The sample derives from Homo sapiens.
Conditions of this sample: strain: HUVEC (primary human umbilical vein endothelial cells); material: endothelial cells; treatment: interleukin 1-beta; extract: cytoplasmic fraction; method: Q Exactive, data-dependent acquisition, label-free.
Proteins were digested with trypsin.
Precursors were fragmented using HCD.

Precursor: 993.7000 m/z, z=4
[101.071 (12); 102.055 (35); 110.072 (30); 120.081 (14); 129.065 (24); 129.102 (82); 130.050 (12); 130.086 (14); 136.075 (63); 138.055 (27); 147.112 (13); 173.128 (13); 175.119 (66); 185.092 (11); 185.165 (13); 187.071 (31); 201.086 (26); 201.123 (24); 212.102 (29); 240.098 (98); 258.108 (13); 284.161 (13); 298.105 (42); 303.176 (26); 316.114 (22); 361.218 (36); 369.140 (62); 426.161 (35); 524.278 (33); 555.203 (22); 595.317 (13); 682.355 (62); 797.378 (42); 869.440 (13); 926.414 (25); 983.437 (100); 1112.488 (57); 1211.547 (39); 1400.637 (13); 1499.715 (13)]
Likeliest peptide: Q[Deamidated]QEGEASSQDMTAQVTSPSGKVEAAEIVEGEDSAYSVR - 0.75
Ions assigned:
175.12: y1
361.22: y3
524.28: y4
595.32: y5
682.36: y6
797.38: y7
926.41: y8
983.44: y9
1112.49: y10
1211.55: y11
258.11: b2
240.10: b2-H2O
369.14: b3-H2O
426.16: b4-H2O
555.20: b5-H2O
102.06: a1
173.13: int VT-CO
185.09: int SP
187.07: int EG
201.09: int EA
201.12: int VT
298.11: int EGE-H2O
316.11: int EGE
101.07: imm. Q
136.08: imm. Y